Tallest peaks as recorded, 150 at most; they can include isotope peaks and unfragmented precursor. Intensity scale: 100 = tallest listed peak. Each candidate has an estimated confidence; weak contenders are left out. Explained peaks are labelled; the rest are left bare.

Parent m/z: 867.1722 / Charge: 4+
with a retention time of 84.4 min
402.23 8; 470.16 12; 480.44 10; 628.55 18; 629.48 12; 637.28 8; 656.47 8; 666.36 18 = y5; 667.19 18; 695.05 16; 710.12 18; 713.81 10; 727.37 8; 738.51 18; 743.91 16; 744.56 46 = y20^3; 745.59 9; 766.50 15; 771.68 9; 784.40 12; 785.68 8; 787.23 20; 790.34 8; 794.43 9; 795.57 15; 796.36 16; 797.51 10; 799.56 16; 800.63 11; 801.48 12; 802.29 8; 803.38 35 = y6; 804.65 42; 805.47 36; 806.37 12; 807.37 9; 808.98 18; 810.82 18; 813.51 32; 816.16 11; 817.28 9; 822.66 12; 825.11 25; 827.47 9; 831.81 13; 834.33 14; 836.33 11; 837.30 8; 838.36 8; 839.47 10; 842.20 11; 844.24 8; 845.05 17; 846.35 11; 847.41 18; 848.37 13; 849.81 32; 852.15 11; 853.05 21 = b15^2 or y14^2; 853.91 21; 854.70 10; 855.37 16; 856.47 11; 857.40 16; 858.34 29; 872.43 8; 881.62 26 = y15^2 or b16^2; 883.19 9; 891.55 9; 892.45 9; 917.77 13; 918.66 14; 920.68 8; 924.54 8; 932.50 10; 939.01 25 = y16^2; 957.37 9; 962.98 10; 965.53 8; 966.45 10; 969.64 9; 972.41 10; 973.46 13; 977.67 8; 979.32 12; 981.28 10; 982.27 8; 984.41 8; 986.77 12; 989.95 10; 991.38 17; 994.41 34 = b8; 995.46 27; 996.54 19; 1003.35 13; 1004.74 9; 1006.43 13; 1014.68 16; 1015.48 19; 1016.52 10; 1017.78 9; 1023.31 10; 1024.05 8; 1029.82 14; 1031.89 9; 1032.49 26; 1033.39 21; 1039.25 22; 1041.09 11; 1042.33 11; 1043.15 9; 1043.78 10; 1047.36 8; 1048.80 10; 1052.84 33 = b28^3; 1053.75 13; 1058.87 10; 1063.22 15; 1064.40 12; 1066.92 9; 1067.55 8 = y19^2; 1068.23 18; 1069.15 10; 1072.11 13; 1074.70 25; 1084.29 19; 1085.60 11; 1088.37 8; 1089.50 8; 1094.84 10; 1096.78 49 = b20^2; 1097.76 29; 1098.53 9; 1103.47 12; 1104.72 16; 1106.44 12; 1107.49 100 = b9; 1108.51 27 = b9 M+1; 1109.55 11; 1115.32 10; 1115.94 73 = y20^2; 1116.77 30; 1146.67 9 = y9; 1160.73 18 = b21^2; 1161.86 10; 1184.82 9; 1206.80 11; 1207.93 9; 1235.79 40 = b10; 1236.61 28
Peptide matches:
  SEYTVREELKPSGLDGISDDQIN[Deamidated]DHWGLYK (confidence 0.65)
  SEYTVREELKPSGLDGISDDQ[Deamidated]INDHWGLYK (confidence 0.25)
The peaks do not settle the modification site.
Precursor neutral mass: 3464.660 Da

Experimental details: organism=Acidithiobacillus caldus. Recorded for this sample: strain: DSM 8584; genome: GCF_000175575.2; setting: axenic continuous culture, 38 °C; medium: Mackintosh basal salt medium with 5 mM potassium tetrathionate, pH 2.0. Enzyme used for proteolysis: trypsin. Which instrument and fragmentation? LTQ Orbitrap Elite and CID. Fragment masses are of low resolution, good to about 0.5 m/z.